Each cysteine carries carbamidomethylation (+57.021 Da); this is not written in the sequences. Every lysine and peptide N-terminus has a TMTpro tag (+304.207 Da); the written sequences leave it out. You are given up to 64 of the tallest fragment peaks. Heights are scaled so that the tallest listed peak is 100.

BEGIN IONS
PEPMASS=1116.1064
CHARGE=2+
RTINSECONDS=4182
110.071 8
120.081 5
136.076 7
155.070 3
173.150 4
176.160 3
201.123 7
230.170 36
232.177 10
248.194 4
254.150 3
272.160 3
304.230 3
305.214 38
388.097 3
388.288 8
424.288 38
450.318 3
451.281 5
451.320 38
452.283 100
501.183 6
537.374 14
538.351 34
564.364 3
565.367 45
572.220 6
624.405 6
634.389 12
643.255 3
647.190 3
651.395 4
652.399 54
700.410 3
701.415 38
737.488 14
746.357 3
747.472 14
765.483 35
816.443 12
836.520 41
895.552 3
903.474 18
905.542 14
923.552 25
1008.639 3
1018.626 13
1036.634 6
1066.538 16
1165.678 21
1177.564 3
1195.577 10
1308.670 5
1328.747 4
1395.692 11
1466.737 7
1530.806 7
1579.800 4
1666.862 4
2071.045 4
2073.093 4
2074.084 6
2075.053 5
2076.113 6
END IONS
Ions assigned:
451.320 y1 +K
538.351 y2 +S
701.415 y3 +Y
816.443 y4 +D
903.474 y5 +S
1066.538 y6 +Y
1195.577 y7 +E
1308.670 y8 +L
1395.692 y9 +S
1466.737 y10 +A
1666.862 y12 +SL
452.283 b1 +F
565.367 b2 +I
652.399 b3 +S
765.483 b4 +L
836.520 b5 +A
923.552 b6 +S
1036.634 b7 +L
1165.678 b8 +E
1328.747 b9 +Y
1530.806 b11 +SD
1177.564 y7-H2O
634.389 b3-H2O
747.472 b4-H2O
905.542 b6-H2O
1018.626 b7-H2O
424.288 a1
537.374 a2
624.405 a3
737.488 a4
895.552 a6
1008.639 a7
201.123 int IS
254.150 int SLA-H2O
272.160 int SLA
120.081 immonium F
136.076 immonium Y
305.214 intact tag
Assignment: FISLASLEYSDYSK [secure, 99%]
Modifications: only the fixed ones
Chemical formula: C91[13C]14H161N17[15N]4O31
Calculated mass: 2230.2018 Da
Matched intensity: 83%
Bond coverage: 13 of 13
Measured neutral mass: 2230.198 Da

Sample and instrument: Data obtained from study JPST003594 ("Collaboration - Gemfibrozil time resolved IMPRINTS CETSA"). The sample analysed here came from Homo sapiens. Digestion was done with trypsin. Setup: Q Exactive, HCD.